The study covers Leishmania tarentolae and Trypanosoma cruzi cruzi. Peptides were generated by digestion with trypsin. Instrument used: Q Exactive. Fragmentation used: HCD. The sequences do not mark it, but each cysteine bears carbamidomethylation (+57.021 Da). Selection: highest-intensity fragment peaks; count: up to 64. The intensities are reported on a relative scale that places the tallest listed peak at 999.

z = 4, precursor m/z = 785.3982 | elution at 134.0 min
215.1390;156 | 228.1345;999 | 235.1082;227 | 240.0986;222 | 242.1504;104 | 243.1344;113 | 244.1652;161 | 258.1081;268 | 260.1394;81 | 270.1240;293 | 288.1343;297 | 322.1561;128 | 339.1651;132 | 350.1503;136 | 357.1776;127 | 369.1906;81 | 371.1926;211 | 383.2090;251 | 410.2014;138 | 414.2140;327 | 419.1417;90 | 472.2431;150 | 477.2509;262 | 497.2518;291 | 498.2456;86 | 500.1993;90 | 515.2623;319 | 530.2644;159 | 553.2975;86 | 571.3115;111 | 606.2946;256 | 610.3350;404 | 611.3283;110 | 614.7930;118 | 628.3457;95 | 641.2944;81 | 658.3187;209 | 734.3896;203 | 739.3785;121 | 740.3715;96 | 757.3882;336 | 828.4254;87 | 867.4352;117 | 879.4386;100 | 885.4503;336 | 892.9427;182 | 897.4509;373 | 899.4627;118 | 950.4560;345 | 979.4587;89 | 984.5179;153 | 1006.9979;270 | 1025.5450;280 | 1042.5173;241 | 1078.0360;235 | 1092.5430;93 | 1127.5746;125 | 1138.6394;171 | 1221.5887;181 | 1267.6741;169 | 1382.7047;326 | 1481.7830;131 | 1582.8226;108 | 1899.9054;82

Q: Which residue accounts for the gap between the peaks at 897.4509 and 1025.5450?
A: A gap of 128.0941 fits lysine (K), residue mass 128.0950.

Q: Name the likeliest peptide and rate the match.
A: NIWTIEQVAALDSDTVDELKYKEGCLK 0.99

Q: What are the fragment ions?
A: y4 at 477.2509 | y5 at 606.2946 | y6 at 734.3896 | y7 at 897.4509 | y8 at 1025.5450 | y9 at 1138.6394 | y10 at 1267.6741 | y11 at 1382.7047 | y12 at 1481.7830 | y13 at 1582.8226 | y15^2 at 892.9427 | y16 at 1899.9054 | y16^2 at 950.4560 | y17^2 at 1006.9979 | y18^2 at 1042.5173 | y19^2 at 1078.0360 | y20^2 at 1127.5746 | b2 at 228.1345 | b3 at 414.2140 | b4 at 515.2623 | b5 at 628.3457 | b6 at 757.3882 | b7 at 885.4503 | b8 at 984.5179 | y7-H2O at 879.4386 | b4-H2O at 497.2518 | b5-H2O at 610.3350 | b6-H2O at 739.3785 | b6-NH3 at 740.3715 | b7-H2O at 867.4352 | internal-TI at 215.1390 | internal-EQ-H2O at 240.0986 | internal-VAA at 242.1504 | internal-IE at 243.1344 | internal-EQ at 258.1081 | internal-WT-CO at 260.1394 | internal-WT-H2O at 270.1240 | internal-WT at 288.1343 | internal-EQV-H2O at 339.1651 | internal-EQV at 357.1776 | internal-IEQ at 371.1926 | internal-DSDT at 419.1417 | internal-TIEQ at 472.2431 | internal-WTIE at 530.2644

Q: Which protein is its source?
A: Uncharacterized protein (LtaPh_0100600, A0A640K7S3, Leishmania tarentolae), residues 94 to 120.

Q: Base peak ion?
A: The peak at m/z 228.1345 is assigned to b2, which represents the first 2 residues (NI), charge 1+.